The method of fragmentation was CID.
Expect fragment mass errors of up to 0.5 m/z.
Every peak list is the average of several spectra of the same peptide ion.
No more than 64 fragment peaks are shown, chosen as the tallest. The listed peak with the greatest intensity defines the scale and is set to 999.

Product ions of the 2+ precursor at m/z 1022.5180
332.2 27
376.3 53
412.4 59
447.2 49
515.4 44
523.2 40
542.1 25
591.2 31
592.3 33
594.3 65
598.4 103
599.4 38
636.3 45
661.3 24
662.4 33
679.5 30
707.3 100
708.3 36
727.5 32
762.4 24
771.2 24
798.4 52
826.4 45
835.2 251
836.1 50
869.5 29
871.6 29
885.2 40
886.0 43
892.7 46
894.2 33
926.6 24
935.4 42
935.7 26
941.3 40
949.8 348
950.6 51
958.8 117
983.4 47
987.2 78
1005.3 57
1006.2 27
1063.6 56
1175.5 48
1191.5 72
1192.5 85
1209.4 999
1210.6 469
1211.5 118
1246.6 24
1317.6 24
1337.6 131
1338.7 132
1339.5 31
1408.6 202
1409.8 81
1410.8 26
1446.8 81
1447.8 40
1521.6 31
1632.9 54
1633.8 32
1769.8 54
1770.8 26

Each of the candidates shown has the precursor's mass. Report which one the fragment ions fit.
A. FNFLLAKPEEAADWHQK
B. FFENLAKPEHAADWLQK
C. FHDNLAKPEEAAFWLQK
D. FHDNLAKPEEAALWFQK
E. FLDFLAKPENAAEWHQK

E

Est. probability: 0.99
Peak assignments: 412.4 [y3], 598.4 [y4], 727.5 [y5], 798.4 [y6], 869.5 [y7], 983.4 [y8], 1209.4 [y10], 1337.6 [y11], 1408.6 [y12], 376.3 [b3], 523.2 [b4], 636.3 [b5], 707.3 [b6], 1175.5 [b10], 1246.6 [b11], 1317.6 [b12], 1446.8 [b13], 1632.9 [b14], 1769.8 [b15], 949.8 [b16++], 1191.5 [y10-H2O], 1192.5 [y10-NH3], 679.5 [a6], 835.2 [y14++ or b7], 599.4 [y4 M+1], 708.3 [b6 M+1], 1210.6 [y10 M+1], 1338.7 [y11 M+1], 1447.8 [b13 M+1], 1633.8 [b14 M+1], 1770.8 [b15 M+1]